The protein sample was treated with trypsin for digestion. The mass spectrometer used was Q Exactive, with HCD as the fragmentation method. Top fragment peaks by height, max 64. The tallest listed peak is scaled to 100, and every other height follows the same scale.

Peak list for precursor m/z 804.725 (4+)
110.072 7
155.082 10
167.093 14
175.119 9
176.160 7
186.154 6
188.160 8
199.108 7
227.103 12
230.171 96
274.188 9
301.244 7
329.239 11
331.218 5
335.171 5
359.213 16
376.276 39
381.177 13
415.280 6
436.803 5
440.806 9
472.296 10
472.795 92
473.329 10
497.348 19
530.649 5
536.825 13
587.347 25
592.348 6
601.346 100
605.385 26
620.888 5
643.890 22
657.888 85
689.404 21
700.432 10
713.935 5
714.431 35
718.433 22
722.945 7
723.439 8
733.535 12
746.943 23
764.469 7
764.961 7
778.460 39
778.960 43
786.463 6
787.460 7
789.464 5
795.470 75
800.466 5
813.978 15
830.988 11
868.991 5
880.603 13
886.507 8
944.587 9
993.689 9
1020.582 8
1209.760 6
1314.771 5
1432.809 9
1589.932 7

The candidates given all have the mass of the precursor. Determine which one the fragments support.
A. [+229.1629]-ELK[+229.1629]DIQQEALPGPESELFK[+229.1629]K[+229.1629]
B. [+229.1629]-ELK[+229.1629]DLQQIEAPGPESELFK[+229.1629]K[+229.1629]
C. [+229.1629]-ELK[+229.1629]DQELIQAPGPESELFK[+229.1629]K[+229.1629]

Choice C, [+229.1629]-ELK[+229.1629]DQELIQAPGPESELFK[+229.1629]K[+229.1629].

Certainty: confident, 99%
Explained peaks: 376.276 = y1; 733.535 = y2; 880.603 = y3; 440.806 = y3++; 993.689 = y4; 497.348 = y4++; 1209.760 = y6; 605.385 = y6++; 718.433 = y8++; 746.943 = y9++; 1589.932 = y10; 795.470 = y10++; 530.649 = y10+++; 830.988 = y11++; 359.213 = b1; 472.296 = b2; 415.280 = b3++; 944.587 = b4; 472.795 = b4++; 536.825 = b5++; 601.346 = b6++; 1314.771 = b7; 657.888 = b7++; 714.431 = b8++; 778.460 = b9++; 813.978 = b10++; 786.463 = y10-H2O++; 886.507 = y12-NH3++; 331.218 = a1; 800.466 = precursor-NH3++++; 155.082 = int PG; 199.108 = int PE-CO; 227.103 = int PE; 381.177 = int PGPE; 230.171 = cleaved tag; 778.960 = b9++ iso1